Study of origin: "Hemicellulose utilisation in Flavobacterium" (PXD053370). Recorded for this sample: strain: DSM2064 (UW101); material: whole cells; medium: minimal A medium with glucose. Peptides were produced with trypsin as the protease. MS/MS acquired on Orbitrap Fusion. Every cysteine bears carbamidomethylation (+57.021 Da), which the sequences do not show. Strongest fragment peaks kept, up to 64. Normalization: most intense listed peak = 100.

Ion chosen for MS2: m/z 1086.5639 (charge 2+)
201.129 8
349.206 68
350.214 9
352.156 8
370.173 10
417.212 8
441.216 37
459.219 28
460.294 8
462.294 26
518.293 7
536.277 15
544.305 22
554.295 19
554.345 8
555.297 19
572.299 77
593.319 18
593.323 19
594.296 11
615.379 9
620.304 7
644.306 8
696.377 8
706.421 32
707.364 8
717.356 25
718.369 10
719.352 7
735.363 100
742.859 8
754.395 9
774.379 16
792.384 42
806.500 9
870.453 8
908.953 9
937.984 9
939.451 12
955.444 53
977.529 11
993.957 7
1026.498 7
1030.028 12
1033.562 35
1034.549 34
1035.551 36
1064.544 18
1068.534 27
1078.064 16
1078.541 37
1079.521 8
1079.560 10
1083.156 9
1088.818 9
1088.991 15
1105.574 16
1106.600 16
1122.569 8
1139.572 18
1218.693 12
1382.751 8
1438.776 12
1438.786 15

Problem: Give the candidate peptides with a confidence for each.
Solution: GATASALYGYLAGNGVLMITTK
Reliability: very strong, 99%

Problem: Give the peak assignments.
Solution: 349.206 y3 | 370.173 b5-H2O | 441.216 b6-H2O | 459.219 b6 | 462.294 y4 | 544.305 a7 | 554.295 b7-H2O | 572.299 b7 | 593.323 y5 | 706.421 y6 | 707.364 a8 | 717.356 b8-H2O | 735.363 b8 | 774.379 b9-H2O | 792.384 b9 | 955.444 b10 | 1033.562 y10 | 1068.534 b11 | 1078.064 prec-NH3²⁺ | 1139.572 b12

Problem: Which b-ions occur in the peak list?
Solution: b6, b7, b8, b9, b10, b11 and b12.

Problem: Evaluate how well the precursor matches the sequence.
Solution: By calculation the m/z is 1086.5721, which means an error of -7.5 ppm.

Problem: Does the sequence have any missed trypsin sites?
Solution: No missed sites.

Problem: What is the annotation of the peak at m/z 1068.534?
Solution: m/z 1068.534 represents b11, namely the first 11 residues (GATASALYGYL), charge 1+.